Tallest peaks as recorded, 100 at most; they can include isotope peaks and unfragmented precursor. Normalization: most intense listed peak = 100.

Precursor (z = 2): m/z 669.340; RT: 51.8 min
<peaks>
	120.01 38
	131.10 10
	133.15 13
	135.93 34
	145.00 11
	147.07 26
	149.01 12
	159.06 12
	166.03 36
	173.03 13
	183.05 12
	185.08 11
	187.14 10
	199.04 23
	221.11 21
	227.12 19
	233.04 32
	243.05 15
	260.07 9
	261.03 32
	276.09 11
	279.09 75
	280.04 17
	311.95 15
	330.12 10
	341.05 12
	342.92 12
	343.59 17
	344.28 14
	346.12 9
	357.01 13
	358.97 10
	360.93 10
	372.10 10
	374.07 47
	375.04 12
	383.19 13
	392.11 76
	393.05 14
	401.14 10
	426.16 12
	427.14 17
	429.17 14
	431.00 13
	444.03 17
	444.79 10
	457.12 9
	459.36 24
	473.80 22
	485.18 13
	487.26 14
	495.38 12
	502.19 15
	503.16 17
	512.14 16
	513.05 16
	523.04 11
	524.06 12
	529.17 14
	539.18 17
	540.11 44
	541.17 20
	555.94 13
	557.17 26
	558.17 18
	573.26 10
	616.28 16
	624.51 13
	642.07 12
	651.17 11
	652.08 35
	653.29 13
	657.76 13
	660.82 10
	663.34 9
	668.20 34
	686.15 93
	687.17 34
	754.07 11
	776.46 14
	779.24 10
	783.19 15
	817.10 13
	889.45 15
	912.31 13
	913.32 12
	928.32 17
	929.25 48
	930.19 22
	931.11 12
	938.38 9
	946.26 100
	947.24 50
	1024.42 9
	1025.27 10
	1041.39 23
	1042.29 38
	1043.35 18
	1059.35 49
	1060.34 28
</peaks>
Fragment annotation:
166.03 → y1 +F
279.09 → y2 +I
392.11 → y3 +L
652.08 → y5 +PY
243.05 → b2 +QN
330.12 → b3 +S
444.03 → b4 +N
557.17 → b5 +I
686.15 → b6 +E
783.19 → b7 +P
946.26 → b8 +Y
1059.35 → b9 +L
261.03 → y2-H2O
374.07 → y3-H2O
311.95 → b3-H2O
540.11 → b5-NH3
928.32 → b8-H2O
929.25 → b8-NH3
1041.39 → b9-H2O
120.01 → immonium F
135.93 → immonium Y
375.04 → y3-H2O M+1
393.05 → y3 M+1
541.17 → b5-NH3 M+1
687.17 → b6 M+1
930.19 → b8-NH3 M+1
947.24 → b8 M+1
1060.34 → b9 M+1
Top candidate: QNSNIEPYLIF
Match confidence: confident
Chemical formula: C62H92N14O19
Theoretical neutral mass: 1336.6663 Da
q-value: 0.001
Protein match: Low-density lipoprotein receptor-related protein 2 (LRP2, P98164)
Residues: 3193-3203
Species: Homo sapiens
Precursor neutral mass: 1336.665 Da
Termini: one end was not made by the enzyme
Residues the ladder does not order: Q1-N2

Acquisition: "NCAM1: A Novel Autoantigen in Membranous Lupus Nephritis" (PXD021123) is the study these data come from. organism=Homo sapiens. Conditions of this sample: material: frozen kidney biopsy tissue; extract: IgG co-immunoprecipitation (protein G beads). Digested with trypsin. Spectra were acquired on Orbitrap Fusion Lumos. Fragments were measured at unit resolution, so match them within 0.5 m/z.